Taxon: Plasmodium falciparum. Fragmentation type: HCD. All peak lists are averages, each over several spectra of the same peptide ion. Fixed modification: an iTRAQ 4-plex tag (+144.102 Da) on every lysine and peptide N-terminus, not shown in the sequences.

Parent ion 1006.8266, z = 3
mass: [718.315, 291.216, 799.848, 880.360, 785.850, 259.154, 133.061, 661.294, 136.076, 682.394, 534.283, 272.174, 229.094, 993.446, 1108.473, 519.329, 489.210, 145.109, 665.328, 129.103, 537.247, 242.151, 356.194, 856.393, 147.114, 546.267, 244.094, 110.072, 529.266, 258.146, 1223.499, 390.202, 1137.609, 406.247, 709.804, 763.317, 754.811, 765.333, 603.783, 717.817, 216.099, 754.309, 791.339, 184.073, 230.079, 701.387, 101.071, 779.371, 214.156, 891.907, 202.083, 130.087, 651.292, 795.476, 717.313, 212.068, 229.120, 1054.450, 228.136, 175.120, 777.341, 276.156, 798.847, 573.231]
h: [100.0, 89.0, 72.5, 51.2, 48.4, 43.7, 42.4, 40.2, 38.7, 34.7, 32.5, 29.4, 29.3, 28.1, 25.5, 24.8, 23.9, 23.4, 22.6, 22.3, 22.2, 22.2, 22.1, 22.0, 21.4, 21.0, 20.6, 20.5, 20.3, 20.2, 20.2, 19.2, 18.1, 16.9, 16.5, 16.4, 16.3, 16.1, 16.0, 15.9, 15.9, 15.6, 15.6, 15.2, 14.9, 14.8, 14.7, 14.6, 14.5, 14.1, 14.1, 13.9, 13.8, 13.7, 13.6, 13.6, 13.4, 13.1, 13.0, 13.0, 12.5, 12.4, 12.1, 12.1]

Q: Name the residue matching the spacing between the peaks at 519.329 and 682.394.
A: The interval measures 163.065 and matches tyrosine (Y), residue mass 163.063.

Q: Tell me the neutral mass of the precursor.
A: It is 3017.458 Da, since (m/z − 1.00728) × 3 gives that value.

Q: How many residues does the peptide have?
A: Its length is 22 residues.

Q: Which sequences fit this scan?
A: DNDNKTDDDNYIAVNNNLYLDK (high, 99%)

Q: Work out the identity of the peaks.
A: 136.076: immonium Y; 145.109: whole tag; 291.216: y1; 406.247: y2; 489.210: b3; 519.329: y3; 546.267: b7 2+; 603.783: b8 2+; 661.294: b9 2+; 682.394: y4; 709.804: b10-NH3 2+; 718.315: b10 2+; 791.339: b11-NH3 2+; 795.476: y5; 799.848: b11 2+; 856.393: b12 2+; 891.907: b13 2+; 1137.609: y8

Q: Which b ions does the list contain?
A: b3, b7, b8, b9, b10, b11, b12 and b13.